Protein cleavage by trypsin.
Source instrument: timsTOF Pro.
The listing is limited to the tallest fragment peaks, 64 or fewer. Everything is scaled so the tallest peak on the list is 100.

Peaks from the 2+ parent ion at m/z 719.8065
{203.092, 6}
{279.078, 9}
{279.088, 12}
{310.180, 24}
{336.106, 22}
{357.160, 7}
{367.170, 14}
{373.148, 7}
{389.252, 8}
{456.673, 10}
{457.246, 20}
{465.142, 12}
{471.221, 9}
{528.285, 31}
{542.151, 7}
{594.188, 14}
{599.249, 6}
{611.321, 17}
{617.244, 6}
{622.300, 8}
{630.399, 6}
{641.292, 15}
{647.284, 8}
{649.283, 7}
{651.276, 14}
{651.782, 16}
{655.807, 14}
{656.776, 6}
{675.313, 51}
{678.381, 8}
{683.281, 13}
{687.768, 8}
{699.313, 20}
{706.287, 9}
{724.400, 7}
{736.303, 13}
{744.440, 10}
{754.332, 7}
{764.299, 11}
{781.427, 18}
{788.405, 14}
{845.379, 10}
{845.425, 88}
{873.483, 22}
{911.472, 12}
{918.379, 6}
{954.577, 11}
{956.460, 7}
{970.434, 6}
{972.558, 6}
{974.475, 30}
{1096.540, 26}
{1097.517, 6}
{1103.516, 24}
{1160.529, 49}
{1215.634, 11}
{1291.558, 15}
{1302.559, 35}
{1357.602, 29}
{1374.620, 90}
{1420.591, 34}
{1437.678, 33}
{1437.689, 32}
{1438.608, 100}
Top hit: M[Oxidation]MGEEGIM[Oxidation]AFYK
Confidence: moderate
Competing matches: MM[Oxidation]GEEGIM[Oxidation]AFYK (very weak)
Positional isomers that this scan does not fully resolve.
Interpreted peaks, assuming the first: 279.088 (b2) | 310.180 (y2) | 336.106 (b3) | 457.246 (y3) | 465.142 (b4) | 528.285 (y4) | 594.188 (b5) | 611.321 (y5-CH4SO) | 675.313 (y5) | 736.303 (a7) | 764.299 (b7) | 781.427 (y7-CH4SO) | 788.405 (y6) | 845.425 (y7) | 918.379 (b9-CH4SO) | 956.460 (y8-H2O) | 974.475 (y8) | 1096.540 (y10-CH4SO) | 1103.516 (y9) | 1160.529 (y10) | 1291.558 (y11) | 1438.608 (parent)